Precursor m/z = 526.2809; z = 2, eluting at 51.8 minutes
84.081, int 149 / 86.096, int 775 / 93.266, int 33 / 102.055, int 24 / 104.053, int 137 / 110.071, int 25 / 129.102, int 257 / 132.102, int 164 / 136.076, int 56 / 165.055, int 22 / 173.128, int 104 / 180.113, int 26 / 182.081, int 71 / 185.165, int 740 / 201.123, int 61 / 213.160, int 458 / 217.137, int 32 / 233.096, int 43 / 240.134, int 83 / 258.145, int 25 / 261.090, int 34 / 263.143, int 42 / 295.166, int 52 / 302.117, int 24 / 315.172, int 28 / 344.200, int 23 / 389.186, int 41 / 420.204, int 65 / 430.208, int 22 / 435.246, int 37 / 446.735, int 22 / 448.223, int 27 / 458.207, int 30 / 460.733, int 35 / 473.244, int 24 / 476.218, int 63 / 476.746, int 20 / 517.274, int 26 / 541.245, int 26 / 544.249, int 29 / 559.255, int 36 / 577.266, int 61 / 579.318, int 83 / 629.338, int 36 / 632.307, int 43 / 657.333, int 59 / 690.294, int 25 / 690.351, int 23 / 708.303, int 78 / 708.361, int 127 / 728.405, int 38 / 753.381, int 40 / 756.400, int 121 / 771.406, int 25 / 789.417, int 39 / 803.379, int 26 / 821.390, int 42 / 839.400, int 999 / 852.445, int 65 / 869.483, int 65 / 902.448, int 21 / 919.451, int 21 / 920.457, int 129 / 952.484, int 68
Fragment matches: 84.08 -> imm(K-NH3) | 86.10 -> imm(L/I) | 102.06 -> imm(E) | 104.05 -> imm(M) | 132.10 -> y1 | 185.17 -> a2 | 213.16 -> b2 | 233.10 -> int. TM | 240.13 -> int. EK-H2O | 258.15 -> int. EK | 261.09 -> int. ME | 263.14 -> y2 | 344.20 -> b3 | 389.19 -> int. MEK | 420.20 -> y7++ | 448.22 -> int. KSTM | 460.73 -> b8++ | 473.24 -> b4 | 476.22 -> int. MEKS | 476.75 -> y8++ | 517.27 -> precursor-H2O++ | 579.32 -> y5 | 690.35 -> y6-H2O | 708.36 -> y6 | 771.41 -> b7-H2O | 789.42 -> b7 | 821.39 -> y7-H2O | 839.40 -> y7 | 902.45 -> b8-H2O | 920.46 -> b8 | 952.48 -> y8
Likeliest peptide: VIMEKSTML
Match confidence: 99%
Alternatives: none
Modifications: none | Calculated mass: 1050.5453 Da | Error: +1.8 ppm | Explained intensity: 73% | Backbone bonds with an ion: 6 of 8 | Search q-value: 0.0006 | Source protein: PC4 and SFRS1-interacting protein (PSIP1, O75475) | Residues: 411-419 | Protein's organism: Homo sapiens | Measured neutral mass: 1050.547 Da

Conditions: The material is from Homo sapiens. Experimental condition: run type: fraction series; strain: SK-N-MC expressing HLA-A*02:01; material: cells; health: Ewing sarcoma; treatment: interferon gamma; dose: 100 IU/mL; time: 24 h; extract: HLA class I peptides (bb7.2 immunoprecipitation); fraction: 8. No protease was used to prepare these peptides. Fragmentation by HCD; spectra measured on Orbitrap Fusion.